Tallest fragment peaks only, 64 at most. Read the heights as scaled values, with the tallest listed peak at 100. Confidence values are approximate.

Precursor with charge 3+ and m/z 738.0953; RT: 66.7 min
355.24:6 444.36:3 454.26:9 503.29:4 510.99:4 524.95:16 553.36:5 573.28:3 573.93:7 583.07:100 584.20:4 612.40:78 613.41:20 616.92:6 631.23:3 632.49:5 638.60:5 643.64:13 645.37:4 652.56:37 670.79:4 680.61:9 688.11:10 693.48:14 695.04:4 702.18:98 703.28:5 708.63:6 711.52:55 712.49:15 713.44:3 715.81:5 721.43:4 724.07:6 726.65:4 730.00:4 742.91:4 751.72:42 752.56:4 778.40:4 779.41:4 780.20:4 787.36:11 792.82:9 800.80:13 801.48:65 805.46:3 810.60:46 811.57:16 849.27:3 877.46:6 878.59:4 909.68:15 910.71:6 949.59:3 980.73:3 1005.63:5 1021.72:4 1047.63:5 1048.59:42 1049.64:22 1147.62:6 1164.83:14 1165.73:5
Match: [Carbamyl]-KLGHMPELVPSAVVVPAGIVR, probability 0.55
Precursor neutral mass: 2211.264 Da
Labelled peaks:
ion	m/z
y_4	444.36
b_9^2	524.95
y_12^2	583.07
y_6	612.40
y_6 iso1	613.41
b_11^2	616.92
y_13^2	632.49
b_12-18^2 or y_19^3	643.64
b_12^2	652.56
b_13^2	702.18
y_7	711.52
y_7 iso1	712.49
b_14^2	751.72
b_15^2	800.80
y_8	810.60
y_8 iso1	811.57
y_9	909.68
y_9 iso1	910.71
b_8	949.59
y_10	980.73
b_9	1048.59
b_9 iso1	1049.64
y_12	1164.83
y_12 iso1	1165.73

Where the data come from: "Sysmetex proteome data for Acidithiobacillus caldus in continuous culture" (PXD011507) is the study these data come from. Organism: Acidithiobacillus caldus. Sample conditions: strain: DSM 8584; genome: GCF_000175575.2; setting: axenic continuous culture, 38 °C; medium: Mackintosh basal salt medium with 5 mM potassium tetrathionate, pH 2.0. The enzyme used for digestion was trypsin. Spectra were recorded on LTQ Orbitrap Elite using CID fragmentation. The fragment scans are low resolution (about ±0.5 m/z).